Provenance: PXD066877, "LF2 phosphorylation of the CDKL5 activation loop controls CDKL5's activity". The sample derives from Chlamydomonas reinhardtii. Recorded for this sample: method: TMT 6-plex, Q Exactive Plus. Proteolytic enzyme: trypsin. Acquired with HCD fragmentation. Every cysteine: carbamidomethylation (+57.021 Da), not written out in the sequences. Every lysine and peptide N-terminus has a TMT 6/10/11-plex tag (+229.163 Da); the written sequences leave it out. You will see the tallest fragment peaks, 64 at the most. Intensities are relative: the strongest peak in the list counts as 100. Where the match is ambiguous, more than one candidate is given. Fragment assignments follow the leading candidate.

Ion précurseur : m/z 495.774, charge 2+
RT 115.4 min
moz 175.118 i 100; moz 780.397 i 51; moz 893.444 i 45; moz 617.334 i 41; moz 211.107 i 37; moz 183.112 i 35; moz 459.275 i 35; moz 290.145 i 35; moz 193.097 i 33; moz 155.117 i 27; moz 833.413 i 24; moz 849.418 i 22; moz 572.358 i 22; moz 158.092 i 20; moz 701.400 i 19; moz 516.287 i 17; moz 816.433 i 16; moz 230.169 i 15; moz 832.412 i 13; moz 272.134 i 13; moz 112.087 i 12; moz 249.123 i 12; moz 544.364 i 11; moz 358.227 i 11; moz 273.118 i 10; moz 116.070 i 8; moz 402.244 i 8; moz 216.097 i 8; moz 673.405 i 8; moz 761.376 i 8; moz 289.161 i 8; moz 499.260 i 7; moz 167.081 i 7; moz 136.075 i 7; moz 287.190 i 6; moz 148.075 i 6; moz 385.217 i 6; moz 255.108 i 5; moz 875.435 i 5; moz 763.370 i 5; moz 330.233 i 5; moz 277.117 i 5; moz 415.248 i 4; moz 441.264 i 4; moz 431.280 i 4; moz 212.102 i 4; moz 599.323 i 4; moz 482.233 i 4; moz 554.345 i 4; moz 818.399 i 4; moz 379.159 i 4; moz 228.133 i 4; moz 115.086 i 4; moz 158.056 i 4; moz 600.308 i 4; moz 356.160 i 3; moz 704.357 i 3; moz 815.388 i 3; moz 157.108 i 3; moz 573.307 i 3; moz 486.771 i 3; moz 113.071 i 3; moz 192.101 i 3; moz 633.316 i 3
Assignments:
175.118: y(1)
290.145: y(2)
633.316: y(5)
704.357: y(6)
287.190: b(1)
358.227: b(2)
459.275: b(3)
572.358: b(4)
701.400: b(5)
816.433: b(6)
157.108: y(1)-H2O
158.092: y(1)-NH3
272.134: y(2)-H2O
273.118: y(2)-NH3
441.264: b(3)-H2O
554.345: b(4)-H2O
330.233: a(2)
431.280: a(3)
544.364: a(4)
673.405: a(5)
486.771: precursor-H2O(2+)
112.087: imm R-NH3
230.169: intact tag
Proposed peptide: GATIEDR
How sure: 0.99
Mods: only the fixed ones
Intensity explained: 42%
Bond coverage: 6 of 6
Protein: Uncharacterized protein (CHLRE_12g508100v5, A8IK96)
Residues: 312-318
Neutral mass: 989.533 Da
Stretches of unproven order: none